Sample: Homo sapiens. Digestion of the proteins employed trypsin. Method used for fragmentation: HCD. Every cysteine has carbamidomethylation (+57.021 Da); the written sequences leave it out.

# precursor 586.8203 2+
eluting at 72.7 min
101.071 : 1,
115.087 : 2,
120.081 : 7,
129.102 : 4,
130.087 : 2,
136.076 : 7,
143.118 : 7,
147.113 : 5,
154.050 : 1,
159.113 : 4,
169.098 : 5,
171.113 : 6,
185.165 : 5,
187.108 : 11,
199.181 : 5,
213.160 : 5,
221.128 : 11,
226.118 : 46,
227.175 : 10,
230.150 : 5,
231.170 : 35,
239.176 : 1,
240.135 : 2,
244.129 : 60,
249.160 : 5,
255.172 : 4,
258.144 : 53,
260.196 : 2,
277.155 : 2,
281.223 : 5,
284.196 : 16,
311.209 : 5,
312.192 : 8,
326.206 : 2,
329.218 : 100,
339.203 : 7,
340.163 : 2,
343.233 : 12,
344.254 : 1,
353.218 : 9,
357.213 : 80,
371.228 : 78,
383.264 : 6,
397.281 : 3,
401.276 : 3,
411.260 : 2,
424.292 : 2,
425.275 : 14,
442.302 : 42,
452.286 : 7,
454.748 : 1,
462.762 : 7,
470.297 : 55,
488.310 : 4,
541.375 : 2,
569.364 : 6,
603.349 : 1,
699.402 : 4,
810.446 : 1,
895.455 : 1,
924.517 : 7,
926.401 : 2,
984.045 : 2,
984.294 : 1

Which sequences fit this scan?
1. TFPQNPVELK (high)

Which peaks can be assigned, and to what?
y1 at 147.113 | y2 at 260.196 | y4 at 488.310 | y6 at 699.402 | y8 at 924.517 | y8++ at 462.762 | y1-H2O at 129.102 | y1-NH3 at 130.087 | y3-H2O at 371.228 | y4-H2O at 470.297 | a2 at 221.128 | PQN internal at 340.163 | immonium Q at 101.071 | immonium F at 120.081

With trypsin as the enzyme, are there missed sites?
No missed cleavages.